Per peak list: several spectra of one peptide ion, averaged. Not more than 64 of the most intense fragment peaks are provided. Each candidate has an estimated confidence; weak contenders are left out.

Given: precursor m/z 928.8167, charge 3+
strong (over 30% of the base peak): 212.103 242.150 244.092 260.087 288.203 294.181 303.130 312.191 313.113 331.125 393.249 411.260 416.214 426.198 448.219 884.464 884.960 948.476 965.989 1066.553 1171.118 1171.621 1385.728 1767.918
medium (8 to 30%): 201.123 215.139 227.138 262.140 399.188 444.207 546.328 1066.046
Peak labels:
y2 262.14
y3 448.22
y12 1385.73
y16 1767.92
y16++ 884.46
y17++ 965.99
y19++ 1066.05
y21++ 1171.12
b2 201.12
b5 444.21
a5 416.21
internal LT 215.14
internal DGA 244.09
internal SDG 260.09
internal PLT-H2O 294.18
internal PLT 312.19
internal SDGA 331.13
internal PLTV 411.26
y16++ isotope 884.96
y19++ isotope 1066.55
y21++ isotope 1171.62
What it could be:
- LSDGAPLTVYPGEVPARLPGQAFWDK: 0.90
Chemical formula: C129H194N32O37; Matched intensity: 70%; Bond coverage: 8 of 25; Source protein: Ras-like GTPase YcjX (ycjX, P76046); Location: 403-428; Species: Escherichia coli

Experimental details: Organism of origin: Escherichia coli. Fragment ions were generated by HCD.